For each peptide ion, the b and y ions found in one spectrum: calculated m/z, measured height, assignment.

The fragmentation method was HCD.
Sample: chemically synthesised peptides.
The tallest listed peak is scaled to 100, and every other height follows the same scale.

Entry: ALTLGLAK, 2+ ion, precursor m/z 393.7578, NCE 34
147.113(38.0) (y1)
185.128(38.0) (b2)
218.150(68.0) (y2)
286.176(8.0) (b3)
331.234(13.0) (y3)
388.255(82.0) (y4)
456.282(8.0) (b5)
501.340(35.0) (y5)
602.387(100.0) (y6)
715.471(5.0) (y7)

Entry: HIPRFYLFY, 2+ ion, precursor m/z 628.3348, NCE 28
182.081(6.0) (y1)
251.150(53.0) (b2)
329.150(7.0) (y2)
407.722(3.0) (b6(2+))
464.264(11.0) (b7(2+))
537.798(15.0) (b8(2+))
814.436(2.0) (b6)
927.520(10.0) (b7)
1005.519(100.0) (y7)
1074.588(4.0) (b8)
1118.603(6.0) (y8)

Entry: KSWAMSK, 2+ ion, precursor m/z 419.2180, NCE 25
147.113(15.0) (y1)
216.134(9.0) (b2)
234.145(14.0) (y2)
365.185(11.0) (y3)
436.222(13.0) (y4)
473.251(2.0) (b4)
604.291(8.0) (b5)
622.302(28.0) (y5)
691.323(12.0) (b6)
709.334(100.0) (y6)

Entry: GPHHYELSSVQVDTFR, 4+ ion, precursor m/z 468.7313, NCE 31
155.081(1.0) (b2)
175.119(24.0) (y1)
212.121(2.0) (y3(2+))
215.103(3.0) (b4(2+))
269.635(1.0) (y4(2+))
292.140(2.0) (b3)
322.187(18.0) (y2)
361.156(12.0) (b6(2+))
417.698(34.0) (b7(2+))
423.235(71.0) (y3)
429.199(5.0) (b4)
461.214(19.0) (b8(2+))
504.730(36.0) (b9(2+))
538.262(100.0) (y4)
554.265(9.0) (b10(2+))
592.263(5.0) (b5)
618.294(3.0) (b11(2+))
637.330(72.0) (y5)
721.305(18.0) (b6)
765.389(13.0) (y6)
834.389(13.0) (b7)
921.421(5.0) (b8)
1008.453(14.0) (b9)
1107.522(4.0) (b10)

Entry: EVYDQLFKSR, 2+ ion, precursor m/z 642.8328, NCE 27
175.119(6.0) (y1)
229.118(28.0) (b2)
262.151(18.0) (y2)
389.732(14.0) (y6(2+))
390.246(20.0) (y3)
392.182(3.0) (b3)
447.246(13.0) (y7(2+))
507.209(6.0) (b4)
528.777(100.0) (y8(2+))
537.314(42.0) (y4)
578.311(19.0) (y9(2+))
635.267(5.0) (b5)
650.398(35.0) (y5)
748.351(5.0) (b6)
778.457(30.0) (y6)
893.484(40.0) (y7)
895.420(1.0) (b7)
1056.547(63.0) (y8)
1110.547(2.0) (b9)
1155.616(1.0) (y9)

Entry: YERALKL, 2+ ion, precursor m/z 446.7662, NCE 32
132.102(18.0) (y1)
260.197(17.0) (y2)
381.219(12.0) (b6(2+))
449.214(17.0) (b3)
520.251(23.0) (b4)
633.336(100.0) (b5)
729.462(12.0) (y6)
761.430(40.0) (b6)